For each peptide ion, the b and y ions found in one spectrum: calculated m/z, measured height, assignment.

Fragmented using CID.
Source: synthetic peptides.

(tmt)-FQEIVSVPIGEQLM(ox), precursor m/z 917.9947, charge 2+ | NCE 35
(593.260,2)[y5+] (747.424,4)[b4+] (803.397,100)[y7+] (846.492,10)[b5+]
(902.465,3)[y8+] (933.524,3)[b6+] (989.497,8)[y9+] (1032.593,81)[b7+]
(1088.566,3)[y10+] (1242.729,3)[b9+] (1428.794,1)[b11+]

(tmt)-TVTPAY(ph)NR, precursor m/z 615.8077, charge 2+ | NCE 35
(175.119,6)[y1+] (289.162,3)[y2+] (331.218,36)[b1+] (350.644,1)[y5++]
(401.168,1)[y6++] (430.286,71)[b2+] (450.702,2)[y7++] (531.334,90)[b3+]
(532.192,24)[y3+] (603.229,6)[y4+] (628.387,1)[b4+] (699.424,25)[b5+]
(700.281,100)[y5+] (801.329,88)[y6+] (900.398,33)[y7+] (942.453,13)[b6+]
(1056.496,31)[b7+]

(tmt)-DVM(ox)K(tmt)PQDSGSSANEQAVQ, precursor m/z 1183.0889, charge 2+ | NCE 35
(345.197,2)[b1+] (591.301,2)[b3+] (688.326,2)[y6+] (803.911,2)[b11++]
(839.430,2)[b12++] (896.451,9)[b13++] (948.559,14)[b4+] (961.460,16)[y16++]
(1010.994,3)[y17++] (1025.002,21)[b15++] (1060.520,58)[b16++] (1077.481,11)[y11+]
(1110.054,100)[b17++] (1288.697,30)[b7+] (1375.729,2)[b8+] (1417.619,9)[y14+]
(1432.751,1)[b9+] (1519.783,1)[b10+] (1606.815,1)[b11+] (1677.852,3)[b12+]
(1774.877,2)[y15+] (1791.895,1)[b13+] (1920.937,1)[b14+] (1921.912,2)[y16+]

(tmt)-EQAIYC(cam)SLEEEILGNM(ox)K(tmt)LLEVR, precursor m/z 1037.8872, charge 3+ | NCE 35
(359.213,22)[b1+] (403.230,12)[y3+] (487.271,47)[b2+] (493.832,9)[y6++]
(516.314,22)[y4+] (558.308,50)[b3+] (567.349,3)[y7++] (624.371,9)[y8++]
(629.398,12)[y5+] (652.882,25)[y9++] (671.393,100)[b4+] (709.424,22)[y10++]
(765.966,12)[y11++] (830.487,19)[y12++] (834.456,53)[b5+] (895.008,22)[y13++]
(959.529,19)[y14++] (986.656,50)[y6+] (994.487,91)[b6+] (1059.588,9)[y16++]
(1081.519,25)[b7+] (1133.691,9)[y7+] (1139.603,16)[y17++] (1194.603,50)[b8+]
(1221.135,56)[y18++] (1242.132,53)[b17++] (1247.734,6)[y8+] (1277.677,38)[y19++]
(1298.674,66)[b18++] (1304.756,56)[y9+] (1313.195,34)[y20++] (1323.645,62)[b9+]
(1355.216,44)[b19++] (1377.224,28)[y21++] (1417.840,41)[y10+] (1419.737,72)[b20++]
(1452.688,31)[b10+] (1469.271,62)[b21++] (1530.924,12)[y11+] (1581.730,44)[b11+]
(1694.814,16)[b12+] (1789.009,9)[y13+] (1807.899,28)[b13+] (1918.052,16)[y14+]
(1978.963,3)[b15+]

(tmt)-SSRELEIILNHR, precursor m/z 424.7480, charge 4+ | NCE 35
(175.119,6)[y1+] (213.614,2)[y3++] (270.156,6)[y4++] (312.178,6)[y2+]
(326.698,4)[y5++] (383.240,2)[y6++] (401.735,2)[b5++] (466.256,32)[b6++]
(507.958,2)[b11+++] (522.798,100)[b7++] (539.305,26)[y4+] (579.340,75)[b8++]
(635.882,7)[b9++] (652.389,2)[y5+] (692.904,3)[b10++]

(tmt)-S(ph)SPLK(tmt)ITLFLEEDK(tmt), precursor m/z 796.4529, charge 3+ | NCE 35
(375.198,3)[y4++] (376.276,68)[y1+] (397.169,12)[b1+] (484.201,6)[b2+]
(491.303,27)[y2+] (505.274,1)[y6++] (526.301,20)[b5++] (561.816,1)[y7++]
(581.253,4)[b3+] (582.843,32)[b6++] (612.340,2)[y8++] (620.345,55)[y3+]
(633.367,10)[b7++] (668.882,3)[y9++] (689.909,38)[b8++] (694.337,5)[b4+]
(749.388,100)[y4+] (819.985,59)[b10++] (847.511,11)[y10++] (862.472,57)[y5+]
(884.507,57)[b11++] (904.053,4)[y11++] (949.028,26)[b12++] (952.579,56)[y12++]
(996.095,73)[y13++] (1006.542,51)[b13++] (1009.540,61)[y6+] (1051.595,7)[b5+]
(1122.624,21)[y7+] (1164.679,2)[b6+] (1223.672,19)[y8+] (1336.756,8)[y9+]

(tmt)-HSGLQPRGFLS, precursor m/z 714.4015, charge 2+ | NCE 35
(367.229,19)[b1+] (376.716,3)[b5++] (454.261,8)[b2+] (503.293,25)[b7++]
(511.283,8)[b3+] (531.804,8)[b8++] (605.338,42)[b9++] (624.367,19)[b4+]
(661.880,100)[b10++] (676.378,28)[y6+] (752.425,64)[b5+] (804.436,8)[y7+]
(917.520,6)[y8+] (974.542,25)[y9+] (1061.574,61)[y10+] (1062.601,28)[b8+]